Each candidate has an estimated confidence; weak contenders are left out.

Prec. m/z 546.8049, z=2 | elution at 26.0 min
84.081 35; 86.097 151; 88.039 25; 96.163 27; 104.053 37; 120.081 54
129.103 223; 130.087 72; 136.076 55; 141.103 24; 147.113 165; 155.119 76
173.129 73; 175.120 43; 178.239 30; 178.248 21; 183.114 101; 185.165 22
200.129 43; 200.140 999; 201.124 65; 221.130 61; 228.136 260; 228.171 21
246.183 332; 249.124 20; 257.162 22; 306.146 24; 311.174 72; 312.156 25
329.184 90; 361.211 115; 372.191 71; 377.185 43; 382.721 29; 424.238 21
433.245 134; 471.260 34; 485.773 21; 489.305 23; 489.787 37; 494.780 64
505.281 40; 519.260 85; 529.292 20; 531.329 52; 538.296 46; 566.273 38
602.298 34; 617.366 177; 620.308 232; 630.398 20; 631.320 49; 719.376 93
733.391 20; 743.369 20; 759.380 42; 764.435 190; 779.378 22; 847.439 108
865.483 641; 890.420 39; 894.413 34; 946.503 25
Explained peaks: 200.140 a2+, 865.483 y8+, 246.183 y2+, 228.136 b2+, 129.103 y1-H2O+, 764.435 y7+, 617.366 y6+, 147.113 y1+, 86.097 immonium L/I, 433.245 y8++, 361.211 y3+, 847.439 b8+, 329.184 b3+, 130.087 y1-NH3+, 311.174 b3-H2O+, 372.191 int(GAKN(deam)), 221.130 int(TF-CO), 120.081 immonium F, 538.296 prec-NH3++, 377.185 int(TFGA), 489.787 y9++, 84.081 immonium K-NH3, 382.721 y7++, 946.503 b9+, 312.156 b3-NH3+, 306.146 int(TFG), 489.305 y4+, 257.162 int(GAK), 228.171 y2-H2O+, 424.238 y8-H2O++, 249.124 int(TF)
Likeliest peptide: NITFGAKN(deam)VK, almost certain
Elemental formula: C49H81N13O15; Precursor mass error: -2.1 ppm; Explained intensity: 73%; Residues whose order the peaks leave open: G5-A6

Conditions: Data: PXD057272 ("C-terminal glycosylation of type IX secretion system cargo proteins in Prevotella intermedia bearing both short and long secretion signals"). This one is from Prevotella intermedia ATCC 25611 = DSM 20706. Sample conditions: strain: ATCC 25611; medium: brain-heart infusion and tryptic soy broth with hemin, vitamin K and cysteine; time: 24 h growth. Proteolytic enzyme: trypsin. MS instrument: Orbitrap Fusion Lumos | fragmentation: HCD.